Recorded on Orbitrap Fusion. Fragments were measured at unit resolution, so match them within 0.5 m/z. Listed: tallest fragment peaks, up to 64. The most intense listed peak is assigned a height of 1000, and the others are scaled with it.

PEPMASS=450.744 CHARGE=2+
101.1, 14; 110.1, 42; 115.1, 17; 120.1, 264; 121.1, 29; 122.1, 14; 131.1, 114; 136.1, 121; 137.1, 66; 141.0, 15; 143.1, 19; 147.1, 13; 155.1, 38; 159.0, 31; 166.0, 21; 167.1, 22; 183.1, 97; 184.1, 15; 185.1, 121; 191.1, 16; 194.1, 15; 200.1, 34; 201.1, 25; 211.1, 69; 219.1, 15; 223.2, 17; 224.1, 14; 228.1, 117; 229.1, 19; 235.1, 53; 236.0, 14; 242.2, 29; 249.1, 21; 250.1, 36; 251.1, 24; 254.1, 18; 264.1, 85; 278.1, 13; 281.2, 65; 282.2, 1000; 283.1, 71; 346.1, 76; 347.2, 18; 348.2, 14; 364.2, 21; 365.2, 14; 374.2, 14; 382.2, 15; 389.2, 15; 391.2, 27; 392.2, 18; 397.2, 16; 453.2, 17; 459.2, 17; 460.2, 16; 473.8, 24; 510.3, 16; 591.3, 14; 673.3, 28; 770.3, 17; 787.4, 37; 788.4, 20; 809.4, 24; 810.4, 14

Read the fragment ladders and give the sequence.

Neutral mass 899.473 Da (precursor m/z 450.744, 2+).

From the C-terminus, the y series, with water plus one proton (19.018) as its origin:
y ion 185.1: +166.1 = an unread stretch
y ion 282.2: +97.1 = P
y ion 673.3: +391.1 = an unread stretch
y ion 787.4: +114.1 = N
From the end of the y ladder to the whole peptide (MH+): 113.1 = L/I

b-ion series, N-terminus onward, starting at 1.007 (a proton):
b2 228.1: +227.1 = possibly A + R, or K/Q + V, or L/I + N
b3 391.2: +163.1 = Y

Between the cleavages of b 391.2 and y 282.2, by the precursor mass: 228.1 = possibly D + L/I, or E + V, or M + P, or N + N

So far the sequence reads LNY(228.1 Da)P(166.1 Da), with masses in place of the unread parts. Each L may be isoleucine.

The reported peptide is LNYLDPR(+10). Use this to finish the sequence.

The gap of 228.1 is LD, calculated 228.111.
The gap of 166.1 is R(+10), calculated 166.109.
Whole peptide: calculated 899.474 Da, measured 899.473.

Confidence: 0.99
Assignments:
- y2, 282.2
- y1, 185.1
- immonium Y, 136.1
- b2, 228.1
- y2-18, 264.1
- b2-17, 211.1
- y6, 787.4
- a2, 200.1
- y5, 673.3
- b3, 391.2
- y1-18, 167.1
- y6 13C, 788.4